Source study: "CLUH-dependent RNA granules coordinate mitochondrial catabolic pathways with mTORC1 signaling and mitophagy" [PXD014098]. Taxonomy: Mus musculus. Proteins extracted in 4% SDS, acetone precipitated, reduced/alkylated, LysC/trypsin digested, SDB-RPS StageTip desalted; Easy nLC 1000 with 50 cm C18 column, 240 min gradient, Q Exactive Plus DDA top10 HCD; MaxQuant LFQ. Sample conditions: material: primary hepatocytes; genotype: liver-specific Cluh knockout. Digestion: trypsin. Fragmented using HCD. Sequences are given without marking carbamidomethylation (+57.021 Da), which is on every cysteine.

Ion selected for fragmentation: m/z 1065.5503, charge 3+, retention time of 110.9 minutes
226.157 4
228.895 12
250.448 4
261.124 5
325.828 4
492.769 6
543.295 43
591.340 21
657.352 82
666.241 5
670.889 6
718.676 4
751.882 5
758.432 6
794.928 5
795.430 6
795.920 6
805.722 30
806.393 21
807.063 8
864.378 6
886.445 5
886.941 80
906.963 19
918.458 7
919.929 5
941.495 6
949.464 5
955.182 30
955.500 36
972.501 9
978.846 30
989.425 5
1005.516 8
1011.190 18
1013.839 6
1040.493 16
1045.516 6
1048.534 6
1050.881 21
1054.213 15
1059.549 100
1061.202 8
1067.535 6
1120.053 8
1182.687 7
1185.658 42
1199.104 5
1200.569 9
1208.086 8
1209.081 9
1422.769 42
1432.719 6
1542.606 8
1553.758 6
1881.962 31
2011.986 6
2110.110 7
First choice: YPAPVTSLKPRPDGTWDVETPQGSVRANR
Probability: 60%
Interpreted peaks: internal KP 226.16, b2 261.12, y9^2 492.77, y10^2 543.30, y12^2 657.35, y16^2 886.94, b17^2 941.50, y27^3 978.85, prec-H2O^3 1059.55, b13 1422.77, b17 1881.96